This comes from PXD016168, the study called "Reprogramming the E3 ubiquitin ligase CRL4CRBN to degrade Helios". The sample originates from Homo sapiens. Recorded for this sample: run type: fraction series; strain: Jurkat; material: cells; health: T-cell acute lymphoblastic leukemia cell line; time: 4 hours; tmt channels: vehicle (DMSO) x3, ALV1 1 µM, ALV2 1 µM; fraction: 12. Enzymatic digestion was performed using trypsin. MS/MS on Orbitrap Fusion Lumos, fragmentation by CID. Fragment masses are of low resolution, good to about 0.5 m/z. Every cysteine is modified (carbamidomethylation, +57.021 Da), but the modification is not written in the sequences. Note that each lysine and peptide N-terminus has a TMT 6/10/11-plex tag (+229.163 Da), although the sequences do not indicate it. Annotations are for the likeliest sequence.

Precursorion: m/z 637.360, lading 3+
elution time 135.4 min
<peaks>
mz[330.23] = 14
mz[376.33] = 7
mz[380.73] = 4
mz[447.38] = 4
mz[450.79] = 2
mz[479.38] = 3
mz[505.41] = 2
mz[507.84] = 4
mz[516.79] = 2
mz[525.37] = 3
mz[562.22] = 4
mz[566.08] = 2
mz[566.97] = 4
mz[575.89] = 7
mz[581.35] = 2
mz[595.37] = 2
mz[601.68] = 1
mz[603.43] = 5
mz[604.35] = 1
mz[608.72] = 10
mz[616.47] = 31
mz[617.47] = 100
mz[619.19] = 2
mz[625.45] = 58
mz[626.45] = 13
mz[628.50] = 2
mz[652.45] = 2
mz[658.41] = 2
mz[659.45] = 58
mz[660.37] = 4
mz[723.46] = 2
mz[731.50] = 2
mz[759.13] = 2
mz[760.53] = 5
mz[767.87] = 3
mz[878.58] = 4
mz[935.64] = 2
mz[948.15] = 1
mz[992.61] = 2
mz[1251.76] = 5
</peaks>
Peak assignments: y(1) at 376.33, y(2) at 447.38, y(4) at 659.45, y(4)(2+) at 330.23, y(5) at 760.53, y(5)(2+) at 380.73, b(5) at 731.50, b(6) at 878.58, b(7) at 935.64, b(8) at 992.61, b(9)(2+) at 525.37, b(10)(2+) at 575.89, b(11) at 1251.76, b(14)(2+) at 767.87, y(8)-H2O(2+) at 479.38, y(9)-H2O(2+) at 507.84, b(10)-H2O(2+) at 566.97, b(11)-H2O(2+) at 617.47, b(13)-H2O(2+) at 723.46, b(14)-H2O(2+) at 759.13, y(4) isotope at 660.37
Proposed peptides:
1) TISSLFGGGTTPDAK (almost certain, 99%)
Mods: only the fixed ones
Theoretical neutral mass: 1909.0562 Da
Cleavages seen: 9 of 14
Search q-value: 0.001
Protein: Hypoxia up-regulated protein 1 (HYOU1, Q9Y4L1)
Species: Homo sapiens
Neutral mass: 1909.058 Da
Peptide ends: one end was not made by the enzyme